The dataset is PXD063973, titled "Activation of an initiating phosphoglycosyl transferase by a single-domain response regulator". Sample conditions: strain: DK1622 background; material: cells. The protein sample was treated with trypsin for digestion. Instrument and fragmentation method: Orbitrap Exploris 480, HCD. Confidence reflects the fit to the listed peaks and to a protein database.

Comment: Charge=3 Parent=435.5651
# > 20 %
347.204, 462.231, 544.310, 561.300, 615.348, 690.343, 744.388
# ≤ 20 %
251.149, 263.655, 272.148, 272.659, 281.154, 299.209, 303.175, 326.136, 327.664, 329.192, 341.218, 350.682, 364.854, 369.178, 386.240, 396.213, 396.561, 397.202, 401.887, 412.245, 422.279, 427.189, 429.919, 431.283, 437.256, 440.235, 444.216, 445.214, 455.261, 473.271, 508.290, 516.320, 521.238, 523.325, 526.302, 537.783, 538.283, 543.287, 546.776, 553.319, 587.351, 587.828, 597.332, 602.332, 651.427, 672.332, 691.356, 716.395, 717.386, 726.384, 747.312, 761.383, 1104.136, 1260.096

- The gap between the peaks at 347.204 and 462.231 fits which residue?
  With a residue mass of 115.027, aspartate (D) matches the gap of 115.027.

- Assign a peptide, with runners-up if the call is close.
  KGLSSAAEVDTAR
Confidence: firm
Alternative assignments: none in contention

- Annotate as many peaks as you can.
  - b6-H2O 2+, 263.655
- y5-H2O 2+, 272.148
- b6 2+, 272.659
- y5 2+, 281.154
- b3, 299.209
- y3-H2O, 329.192
- y3, 347.204
- b4, 386.240
- y4-H2O, 444.216
- b5-H2O, 455.261
- y4, 462.231
- b5, 473.271
- b6-H2O, 526.302
- y5-H2O, 543.287
- b6, 544.310
- y5, 561.300
- a7, 587.351
- b7-H2O, 597.332
- b7, 615.348
- y6-H2O, 672.332
- y6, 690.343
- a8, 716.395
- b8-H2O, 726.384
- b8, 744.388
- y7, 761.383

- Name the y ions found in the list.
  y3, y4, y5, y6 and y7.

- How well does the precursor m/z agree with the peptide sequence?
  The m/z calculates to 435.5650, so the error is +0.2 ppm.